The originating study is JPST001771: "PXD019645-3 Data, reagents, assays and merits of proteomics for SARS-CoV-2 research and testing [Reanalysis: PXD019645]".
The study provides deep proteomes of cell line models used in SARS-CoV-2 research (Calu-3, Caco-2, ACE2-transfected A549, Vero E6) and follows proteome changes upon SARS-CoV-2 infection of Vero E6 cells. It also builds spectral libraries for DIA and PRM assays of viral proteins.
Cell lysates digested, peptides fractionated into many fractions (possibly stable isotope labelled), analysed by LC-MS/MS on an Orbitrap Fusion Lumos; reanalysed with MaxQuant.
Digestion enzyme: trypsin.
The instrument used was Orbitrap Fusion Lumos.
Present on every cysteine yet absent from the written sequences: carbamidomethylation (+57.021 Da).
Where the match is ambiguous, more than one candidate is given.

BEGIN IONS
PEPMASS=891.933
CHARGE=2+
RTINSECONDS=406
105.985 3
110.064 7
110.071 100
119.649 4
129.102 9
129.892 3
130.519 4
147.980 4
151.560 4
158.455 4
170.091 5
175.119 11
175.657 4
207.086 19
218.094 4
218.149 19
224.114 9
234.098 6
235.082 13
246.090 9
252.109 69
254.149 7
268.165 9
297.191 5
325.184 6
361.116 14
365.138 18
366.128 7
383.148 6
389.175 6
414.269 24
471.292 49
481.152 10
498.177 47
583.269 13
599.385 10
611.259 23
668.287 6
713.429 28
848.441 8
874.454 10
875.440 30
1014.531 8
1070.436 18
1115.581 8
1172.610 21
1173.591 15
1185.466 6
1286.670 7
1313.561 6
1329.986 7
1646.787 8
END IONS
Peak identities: 218.149 = y2 +AK | 414.269 = y4 +PV | 471.292 = y5 +G | 599.385 = y6 +K | 713.429 = y7 +N | 1014.531 = y9 +WD | 1115.581 = y10 +T | 1172.610 = y11 +G | 252.109 = b2 +HN | 383.148 = b3 +M | 498.177 = b4 +D | 611.259 = b5 +I | 668.287 = b6 +G | 1070.436 = b9 +TWD | 129.102 = y1-H2O | 234.098 = b2-H2O | 235.082 = b2-NH3 | 365.138 = b3-H2O | 366.128 = b3-NH3 | 481.152 = b4-NH3 | 224.114 = a2 | 218.094 = int(NM-CO) | 246.090 = int(NM) | 254.149 = int(GPV) | 268.165 = int(PVA) | 325.184 = int(GPVA) | 361.116 = int(NMD) | 110.071 = immonium H
Putative peptide: HNMDIGTWDNKGPVAK, firm, 99%
Modified residues: none | Elemental formula: C77H119N23O24S | Theoretical neutral mass: 1781.8519 Da | Intensity explained: 74% | Backbone bonds with an ion: 11 of 15 | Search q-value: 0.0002 | Measured neutral mass: 1781.851 Da | Stretches of unproven order: H1-N2, W8-D9, P13-V14, A15-K16